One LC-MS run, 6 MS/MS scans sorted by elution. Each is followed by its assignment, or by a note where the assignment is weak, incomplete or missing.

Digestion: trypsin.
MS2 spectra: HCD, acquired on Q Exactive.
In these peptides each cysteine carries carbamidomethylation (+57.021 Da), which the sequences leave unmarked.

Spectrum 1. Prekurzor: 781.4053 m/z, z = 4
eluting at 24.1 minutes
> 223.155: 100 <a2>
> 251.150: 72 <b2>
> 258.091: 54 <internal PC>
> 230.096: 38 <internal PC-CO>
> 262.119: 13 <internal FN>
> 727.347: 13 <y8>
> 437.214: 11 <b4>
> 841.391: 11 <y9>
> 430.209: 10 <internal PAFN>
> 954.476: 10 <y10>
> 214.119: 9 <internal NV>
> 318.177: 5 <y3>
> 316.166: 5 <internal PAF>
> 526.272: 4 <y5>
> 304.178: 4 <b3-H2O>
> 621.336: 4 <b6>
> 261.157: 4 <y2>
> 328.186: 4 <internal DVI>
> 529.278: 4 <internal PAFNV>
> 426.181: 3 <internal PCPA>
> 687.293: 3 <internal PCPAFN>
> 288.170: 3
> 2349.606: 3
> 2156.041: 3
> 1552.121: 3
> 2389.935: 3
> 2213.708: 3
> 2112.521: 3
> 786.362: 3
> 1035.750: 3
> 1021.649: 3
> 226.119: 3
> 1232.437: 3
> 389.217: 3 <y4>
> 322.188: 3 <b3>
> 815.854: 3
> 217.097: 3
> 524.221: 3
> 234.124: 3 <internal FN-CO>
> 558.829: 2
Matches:
1. HIADLAGHKDVILPCPAFNVINGGSHAGNK (confidence 0.90)
Mass error: +1.3 ppm
Bond coverage: 11 of 29
Residues whose order the peaks leave open: H1-I2, L5-A6, G7-V20, G23-S25, N29-K30

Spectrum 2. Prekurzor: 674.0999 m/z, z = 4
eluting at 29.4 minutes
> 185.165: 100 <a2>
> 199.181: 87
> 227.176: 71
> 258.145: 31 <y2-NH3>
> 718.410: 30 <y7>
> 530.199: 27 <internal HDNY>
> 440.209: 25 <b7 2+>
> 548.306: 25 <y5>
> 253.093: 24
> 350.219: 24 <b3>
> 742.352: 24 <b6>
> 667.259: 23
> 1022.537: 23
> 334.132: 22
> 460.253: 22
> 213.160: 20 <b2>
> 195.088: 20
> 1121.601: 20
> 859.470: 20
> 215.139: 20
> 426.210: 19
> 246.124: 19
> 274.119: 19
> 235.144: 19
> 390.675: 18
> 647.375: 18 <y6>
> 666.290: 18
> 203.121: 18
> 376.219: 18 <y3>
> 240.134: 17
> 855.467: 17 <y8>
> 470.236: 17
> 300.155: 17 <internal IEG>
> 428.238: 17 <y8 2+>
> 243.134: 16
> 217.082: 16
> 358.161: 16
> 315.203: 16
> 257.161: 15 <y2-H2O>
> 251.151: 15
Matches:
1. VIHDNYHIIEGLM(ox)STVHAVTATQK (confidence 0.90)
Mass error: +2.3 ppm
Bond coverage: 9 of 23
Residues whose order the peaks leave open: V1-I2, D4-Y6, I8-V16, T20-A21, T22-K24

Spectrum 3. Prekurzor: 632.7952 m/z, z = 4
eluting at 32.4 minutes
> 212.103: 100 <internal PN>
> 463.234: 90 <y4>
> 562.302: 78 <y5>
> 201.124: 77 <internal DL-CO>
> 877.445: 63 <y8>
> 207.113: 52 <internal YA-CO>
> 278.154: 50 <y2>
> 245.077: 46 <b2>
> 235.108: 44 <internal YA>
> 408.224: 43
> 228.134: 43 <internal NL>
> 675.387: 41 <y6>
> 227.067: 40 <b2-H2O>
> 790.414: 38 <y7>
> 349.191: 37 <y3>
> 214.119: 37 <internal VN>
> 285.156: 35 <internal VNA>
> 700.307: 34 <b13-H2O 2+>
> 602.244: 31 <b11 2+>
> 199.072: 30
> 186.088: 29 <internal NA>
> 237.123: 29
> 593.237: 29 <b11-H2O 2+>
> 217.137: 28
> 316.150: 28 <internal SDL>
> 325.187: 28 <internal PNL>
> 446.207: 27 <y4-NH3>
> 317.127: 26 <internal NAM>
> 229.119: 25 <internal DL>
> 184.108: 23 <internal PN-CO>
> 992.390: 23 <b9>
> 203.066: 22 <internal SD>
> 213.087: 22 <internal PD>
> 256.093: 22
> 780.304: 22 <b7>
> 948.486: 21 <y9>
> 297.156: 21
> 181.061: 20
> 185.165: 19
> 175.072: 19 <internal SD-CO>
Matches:
1. EDFGGHHPDPNLTYASDLVNAMK (confidence 0.99)
Mass error: +3.1 ppm
Bond coverage: 12 of 22
Residues whose order the peaks leave open: E1-D2, F3-H7, P8-D9, P10-N11, L12-Y14, M22-K23

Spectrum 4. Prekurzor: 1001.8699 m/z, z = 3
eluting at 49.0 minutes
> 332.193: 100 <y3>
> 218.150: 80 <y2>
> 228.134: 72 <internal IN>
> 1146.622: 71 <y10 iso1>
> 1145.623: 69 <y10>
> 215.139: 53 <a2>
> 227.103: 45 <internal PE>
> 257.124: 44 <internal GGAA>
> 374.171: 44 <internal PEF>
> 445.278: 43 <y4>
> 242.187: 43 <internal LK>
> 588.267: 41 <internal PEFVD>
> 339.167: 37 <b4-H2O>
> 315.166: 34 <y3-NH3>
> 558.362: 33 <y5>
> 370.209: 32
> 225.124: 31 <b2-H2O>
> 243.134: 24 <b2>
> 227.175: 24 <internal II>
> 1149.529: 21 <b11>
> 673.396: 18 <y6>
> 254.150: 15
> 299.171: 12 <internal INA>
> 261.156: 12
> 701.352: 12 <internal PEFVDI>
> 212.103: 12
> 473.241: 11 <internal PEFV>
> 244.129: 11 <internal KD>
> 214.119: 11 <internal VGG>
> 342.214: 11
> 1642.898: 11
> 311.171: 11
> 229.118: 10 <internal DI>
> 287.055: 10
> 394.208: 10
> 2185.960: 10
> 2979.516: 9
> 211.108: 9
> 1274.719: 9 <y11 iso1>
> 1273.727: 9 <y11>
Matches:
1. ELGGMKDVDGFLVGGAALKPEFVDIINAK (confidence 0.90)
Mass error: +3.1 ppm
Bond coverage: 9 of 28
Residues whose order the peaks leave open: E1-L2, G3-F11, L12-L18, P20-V23, A28-K29

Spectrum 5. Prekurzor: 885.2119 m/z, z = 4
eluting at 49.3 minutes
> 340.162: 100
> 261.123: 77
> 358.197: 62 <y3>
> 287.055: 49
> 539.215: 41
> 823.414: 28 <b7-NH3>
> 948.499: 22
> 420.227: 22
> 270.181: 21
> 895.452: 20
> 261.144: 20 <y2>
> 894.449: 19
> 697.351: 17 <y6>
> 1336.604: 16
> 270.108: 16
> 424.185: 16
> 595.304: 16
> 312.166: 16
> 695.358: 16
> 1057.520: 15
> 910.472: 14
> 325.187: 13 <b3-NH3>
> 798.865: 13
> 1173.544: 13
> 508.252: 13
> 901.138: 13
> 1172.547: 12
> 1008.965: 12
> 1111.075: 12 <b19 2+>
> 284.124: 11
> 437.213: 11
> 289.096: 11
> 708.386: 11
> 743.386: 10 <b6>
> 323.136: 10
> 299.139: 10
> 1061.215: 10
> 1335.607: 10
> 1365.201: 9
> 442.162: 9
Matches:
1. KVNIQCPIECLRPELLADALAEGHIPQNPLE (confidence 0.60)

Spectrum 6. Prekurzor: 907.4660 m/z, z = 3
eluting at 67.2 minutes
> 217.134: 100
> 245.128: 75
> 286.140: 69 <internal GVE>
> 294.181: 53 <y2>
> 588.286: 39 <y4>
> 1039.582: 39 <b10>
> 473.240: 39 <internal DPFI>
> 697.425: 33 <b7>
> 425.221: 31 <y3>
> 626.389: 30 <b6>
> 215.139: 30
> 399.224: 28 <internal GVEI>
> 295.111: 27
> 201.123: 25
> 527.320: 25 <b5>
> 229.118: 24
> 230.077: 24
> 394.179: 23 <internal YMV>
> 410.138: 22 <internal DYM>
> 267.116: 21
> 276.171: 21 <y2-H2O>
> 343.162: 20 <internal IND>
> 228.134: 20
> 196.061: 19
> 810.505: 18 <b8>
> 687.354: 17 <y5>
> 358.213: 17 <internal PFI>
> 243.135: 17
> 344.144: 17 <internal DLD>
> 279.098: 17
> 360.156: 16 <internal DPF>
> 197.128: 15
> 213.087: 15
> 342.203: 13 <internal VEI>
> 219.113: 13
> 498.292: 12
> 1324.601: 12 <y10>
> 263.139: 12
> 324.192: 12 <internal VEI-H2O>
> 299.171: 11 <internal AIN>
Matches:
1. KGVEIVAINDPFIDLDYMVYMFK (confidence 0.90)
Mass error: +4.4 ppm
Bond coverage: 10 of 22
Residues whose order the peaks leave open: K1-I5, N9-D10, P11-I13, D14-M18, F22-K23